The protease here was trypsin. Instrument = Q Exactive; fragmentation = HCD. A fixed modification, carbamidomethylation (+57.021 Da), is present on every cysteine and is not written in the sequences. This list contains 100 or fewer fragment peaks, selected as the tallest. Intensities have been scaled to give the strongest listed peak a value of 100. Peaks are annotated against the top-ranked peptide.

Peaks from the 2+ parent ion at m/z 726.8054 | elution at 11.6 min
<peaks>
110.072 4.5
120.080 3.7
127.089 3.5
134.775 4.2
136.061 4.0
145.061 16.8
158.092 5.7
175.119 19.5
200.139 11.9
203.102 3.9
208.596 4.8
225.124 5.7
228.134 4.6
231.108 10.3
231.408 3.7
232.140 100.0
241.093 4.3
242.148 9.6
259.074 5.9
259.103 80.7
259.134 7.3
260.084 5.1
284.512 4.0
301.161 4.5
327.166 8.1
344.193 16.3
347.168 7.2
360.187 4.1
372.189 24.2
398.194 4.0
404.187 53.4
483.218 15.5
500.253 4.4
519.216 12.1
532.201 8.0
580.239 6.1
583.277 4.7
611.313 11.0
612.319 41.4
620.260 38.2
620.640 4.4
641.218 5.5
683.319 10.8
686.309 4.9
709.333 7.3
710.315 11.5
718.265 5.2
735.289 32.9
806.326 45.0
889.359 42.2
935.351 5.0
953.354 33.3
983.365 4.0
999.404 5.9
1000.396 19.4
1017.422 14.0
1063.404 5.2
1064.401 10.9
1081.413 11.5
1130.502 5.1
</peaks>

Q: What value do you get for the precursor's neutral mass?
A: 1451.596 Da, from (m/z − 1.00728) × 2.

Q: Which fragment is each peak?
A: 145.061: b2+, 158.092: y1-NH3+, 175.119: y1+, 200.139: internal NL-CO, 228.134: internal NL, 231.108: a3+, 232.140: y2+, 241.093: b3-H2O+, 242.148: internal LQ, 259.103: b3+, 344.193: a4+, 347.168: y3+, 372.189: b4+, 404.187: y4+, 483.218: b5-NH3+, 500.253: b5+, 519.216: y5+, 532.201: y10-H2O++, 620.260: y6+, 718.265: y7-NH3+, 735.289: y7+, 806.326: y8+, 889.359: y9-CH4SO+, 935.351: y9-H2O+, 953.354: y9+, 1017.422: y10-CH4SO+, 1063.404: y10-H2O+, 1064.401: y10-NH3+, 1081.413: y10+, 1130.502: y11-CH4SO+

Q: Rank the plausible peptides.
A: SGNLQM[+15.9949]ADTDGN[+0.9840]GR
Est. probability: 99%

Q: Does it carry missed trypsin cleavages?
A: None present.

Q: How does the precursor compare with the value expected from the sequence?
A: The mass error is +1.1 ppm, as the calculated m/z is 726.8046.